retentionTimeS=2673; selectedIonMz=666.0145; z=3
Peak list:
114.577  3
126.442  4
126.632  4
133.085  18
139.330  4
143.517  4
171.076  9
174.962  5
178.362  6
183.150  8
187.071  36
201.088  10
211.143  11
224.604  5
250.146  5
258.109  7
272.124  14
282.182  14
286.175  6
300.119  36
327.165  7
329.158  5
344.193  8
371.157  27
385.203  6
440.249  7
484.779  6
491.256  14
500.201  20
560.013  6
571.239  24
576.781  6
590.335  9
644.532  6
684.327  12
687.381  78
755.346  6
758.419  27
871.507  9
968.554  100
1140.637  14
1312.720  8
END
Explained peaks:
491.256: y4+
590.335: y5+
687.381: y6+
344.193: y6++
758.419: y7+
871.507: y8+
968.554: y9+
484.779: y9++
1140.637: y11+
1312.720: y13+
171.076: b2+
300.119: b3+
371.157: b4+
500.201: b5+
571.239: b6+
684.327: b7+
755.346: b8+
272.124: a3+
183.150: int. PL-CO
187.071: int. GE
201.088: int. EA
211.143: int. PL
258.109: int. GEA
282.182: int. APL
286.175: int. LAT
Leading candidate: [Acetyl]-AGEAEALATTAPLAPVTSQR [firm]
Modified residues: acetylation on the N-terminus
Calculated mass: 1995.0273 Da
Precursor error: -2.8 ppm
From protein: Probable peroxygenase 3 (PXG3, O22788)
Position in protein: 2-21
Protein's organism: Arabidopsis thaliana
Precursor neutral mass: 1995.022 Da
Order not fixed by the main ion series: A1-G2, T10-A11, T17-R20

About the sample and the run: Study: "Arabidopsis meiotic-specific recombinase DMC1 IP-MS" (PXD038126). Taxonomy: Arabidopsis thaliana. The sample: treatment: anti-FLAG immunoprecipitation. Proteins were subjected to digestion with trypsin. Instrument = Orbitrap Fusion Lumos; fragmentation = HCD.